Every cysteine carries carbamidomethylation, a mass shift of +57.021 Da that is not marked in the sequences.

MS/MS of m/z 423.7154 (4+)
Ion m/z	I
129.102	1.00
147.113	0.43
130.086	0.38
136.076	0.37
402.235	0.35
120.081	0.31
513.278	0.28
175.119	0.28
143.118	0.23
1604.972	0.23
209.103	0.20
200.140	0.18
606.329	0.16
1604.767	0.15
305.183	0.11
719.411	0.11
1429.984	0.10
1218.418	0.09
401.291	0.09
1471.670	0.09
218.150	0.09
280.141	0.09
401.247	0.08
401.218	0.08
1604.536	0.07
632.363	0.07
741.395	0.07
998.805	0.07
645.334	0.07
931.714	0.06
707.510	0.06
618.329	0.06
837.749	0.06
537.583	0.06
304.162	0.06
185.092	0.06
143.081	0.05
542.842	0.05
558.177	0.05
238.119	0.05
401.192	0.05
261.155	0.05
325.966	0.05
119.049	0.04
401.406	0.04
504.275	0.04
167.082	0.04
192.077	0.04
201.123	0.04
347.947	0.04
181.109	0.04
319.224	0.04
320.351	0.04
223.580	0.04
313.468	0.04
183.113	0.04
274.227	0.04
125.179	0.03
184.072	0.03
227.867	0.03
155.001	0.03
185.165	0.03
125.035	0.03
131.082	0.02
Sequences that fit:
1) AAHAFEKKEDYPSAK | 90%
Modifications: none | Elemental formula: C76H114N20O24 | Theoretical neutral mass: 1690.8315 Da | Explained intensity: 46% | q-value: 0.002 | From protein: Stress-induced-phosphoprotein 1 (G4VPU9) | Location: 87-101 | Taxon: Schistosoma mansoni | Order not shown by the fragments: A4-Y11
Peak labels:
F immonium	120.081
y1-H2O	129.102
y1-NH3	130.086
Y immonium	136.076
b2	143.081
y1	147.113
y2-H2O	200.140
y2-NH3	201.123
y2	218.150
b3	280.141
y3	305.183
y4	402.235

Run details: The sample comes from Schistosoma mansoni. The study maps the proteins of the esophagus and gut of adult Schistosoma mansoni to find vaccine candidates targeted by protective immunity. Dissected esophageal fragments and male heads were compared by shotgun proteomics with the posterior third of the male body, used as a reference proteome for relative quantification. Sample conditions: material: esophageal fragment; time: adult, 45 days after mouse infection. The proteins were cleaved with trypsin.